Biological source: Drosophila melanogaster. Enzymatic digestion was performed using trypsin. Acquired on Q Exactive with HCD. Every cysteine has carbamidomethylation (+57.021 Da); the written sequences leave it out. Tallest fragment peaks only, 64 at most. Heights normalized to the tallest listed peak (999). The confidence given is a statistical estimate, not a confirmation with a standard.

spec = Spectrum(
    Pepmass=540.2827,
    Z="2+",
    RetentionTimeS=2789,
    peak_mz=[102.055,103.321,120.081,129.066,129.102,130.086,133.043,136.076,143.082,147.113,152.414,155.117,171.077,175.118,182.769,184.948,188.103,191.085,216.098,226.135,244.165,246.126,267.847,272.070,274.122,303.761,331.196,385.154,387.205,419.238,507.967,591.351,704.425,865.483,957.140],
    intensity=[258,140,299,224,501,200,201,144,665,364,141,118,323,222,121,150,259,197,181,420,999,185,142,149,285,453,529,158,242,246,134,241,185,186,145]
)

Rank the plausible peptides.
NTCLLFSPK, 0.99

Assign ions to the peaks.
244.165 = y2 | 331.196 = y3 | 129.102 = y1-H2O | 147.113 = y1 | 120.081 = immonium F | 188.103 = a2 | 387.205 = internal CLL | 591.351 = y5 | 133.043 = immonium C(cam) | 130.086 = y1-NH3 | 704.425 = y6 | 216.098 = b2

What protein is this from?
Protein henna (Hn, P17276), residues 31 to 39; the same sequence is also encoded elsewhere (other genes: 1).

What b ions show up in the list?
b2.

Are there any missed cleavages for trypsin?
Zero missed sites.